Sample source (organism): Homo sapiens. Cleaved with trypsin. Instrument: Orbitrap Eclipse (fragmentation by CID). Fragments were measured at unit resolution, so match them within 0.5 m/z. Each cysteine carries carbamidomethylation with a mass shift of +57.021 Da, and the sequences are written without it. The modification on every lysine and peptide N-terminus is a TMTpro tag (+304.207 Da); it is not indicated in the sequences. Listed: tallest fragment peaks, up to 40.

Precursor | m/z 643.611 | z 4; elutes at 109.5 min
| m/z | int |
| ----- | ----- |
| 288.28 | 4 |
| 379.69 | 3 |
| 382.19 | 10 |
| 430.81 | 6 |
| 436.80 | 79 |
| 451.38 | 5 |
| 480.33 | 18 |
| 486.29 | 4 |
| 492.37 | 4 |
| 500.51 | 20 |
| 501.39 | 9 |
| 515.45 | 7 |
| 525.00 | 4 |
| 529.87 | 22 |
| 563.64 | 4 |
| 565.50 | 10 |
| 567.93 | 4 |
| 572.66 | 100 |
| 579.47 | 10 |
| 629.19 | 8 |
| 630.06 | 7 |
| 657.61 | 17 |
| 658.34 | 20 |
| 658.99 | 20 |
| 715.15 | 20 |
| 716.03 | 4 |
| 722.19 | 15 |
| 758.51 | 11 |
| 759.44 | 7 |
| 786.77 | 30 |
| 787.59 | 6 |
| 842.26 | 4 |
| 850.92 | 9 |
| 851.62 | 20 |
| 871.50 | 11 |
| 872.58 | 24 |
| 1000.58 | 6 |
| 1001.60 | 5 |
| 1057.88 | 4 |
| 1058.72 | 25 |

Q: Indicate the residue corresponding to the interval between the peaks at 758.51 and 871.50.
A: The residue matching the gap of 112.99 is leucine or isoleucine (L/I), residue mass 113.08.

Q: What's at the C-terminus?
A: Arginine, R.

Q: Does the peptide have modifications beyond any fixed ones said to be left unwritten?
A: No, none.

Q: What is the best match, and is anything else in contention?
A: PLENLEEEGLPKNPDLR
Est. probability: 0.99

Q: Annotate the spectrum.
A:
288.28  y2
500.51  y4
572.66  y7++
629.19  y8++
657.61  y9++
722.19  y10++
786.77  y11++
525.00  y11+++
850.92  y12++
567.93  y12+++
515.45  b2
758.51  b4
871.50  b5
1000.58  b6
565.50  b7++
658.34  b9++
715.15  b10++
842.26  y12-H2O++
501.39  y4 13C
759.44  b4 13C
1001.60  b6 13C

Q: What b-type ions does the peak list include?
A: b2, b4, b5, b6, b7, b9 and b10.